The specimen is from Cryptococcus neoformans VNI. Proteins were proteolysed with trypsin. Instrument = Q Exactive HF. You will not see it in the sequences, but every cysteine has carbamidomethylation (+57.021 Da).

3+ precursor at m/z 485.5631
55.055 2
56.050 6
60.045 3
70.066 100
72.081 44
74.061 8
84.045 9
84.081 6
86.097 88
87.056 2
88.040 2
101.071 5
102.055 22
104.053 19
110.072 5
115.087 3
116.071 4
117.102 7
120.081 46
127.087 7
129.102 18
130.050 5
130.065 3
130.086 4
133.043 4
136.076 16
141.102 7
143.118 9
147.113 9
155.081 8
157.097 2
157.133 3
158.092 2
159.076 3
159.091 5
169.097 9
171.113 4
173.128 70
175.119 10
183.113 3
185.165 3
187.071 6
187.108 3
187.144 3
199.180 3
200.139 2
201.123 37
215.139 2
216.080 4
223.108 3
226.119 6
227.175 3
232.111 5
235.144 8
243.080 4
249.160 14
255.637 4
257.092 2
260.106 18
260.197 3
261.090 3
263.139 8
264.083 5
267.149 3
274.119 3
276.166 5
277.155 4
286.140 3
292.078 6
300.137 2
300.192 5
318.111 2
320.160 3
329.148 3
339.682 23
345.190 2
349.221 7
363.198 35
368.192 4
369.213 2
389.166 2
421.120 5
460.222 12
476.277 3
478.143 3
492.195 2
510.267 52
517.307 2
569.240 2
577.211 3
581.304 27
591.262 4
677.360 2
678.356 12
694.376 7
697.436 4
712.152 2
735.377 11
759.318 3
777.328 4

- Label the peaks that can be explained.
  175.119 y1
276.166 y2
363.198 y3
510.267 y4
255.637 y4^2+
581.304 y5
678.356 y6
339.682 y6^2+
735.377 y7
368.192 y7^2+
201.123 b2
300.192 b3
460.222 b4
591.262 b5
777.328 b7
158.092 y1-NH3
345.190 y3-H2O
569.240 y10-H2O^2+
183.113 b2-H2O
759.318 b7-H2O
74.061 a1
173.128 a2
127.087 int. GP-CO
141.102 int. PA-CO
155.081 int. GP
159.076 int. EG-CO
169.097 int. PA
187.071 int. EG
226.119 int. GPA
232.111 int. VC-CO
243.080 int. ME-H2O
260.106 int. VC
261.090 int. ME
264.083 int. CM-CO
292.078 int. CM
318.111 int. MEG
421.120 int. CME
478.143 int. CMEG
60.045 imm(S)
70.066 imm(P)
72.081 imm(V)
84.045 imm(E-H2O)
102.055 imm(E)
104.053 imm(M)
120.081 imm(F)
133.043 imm(C(cam))

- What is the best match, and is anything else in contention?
  TVVCMEGPAFSTR (99%)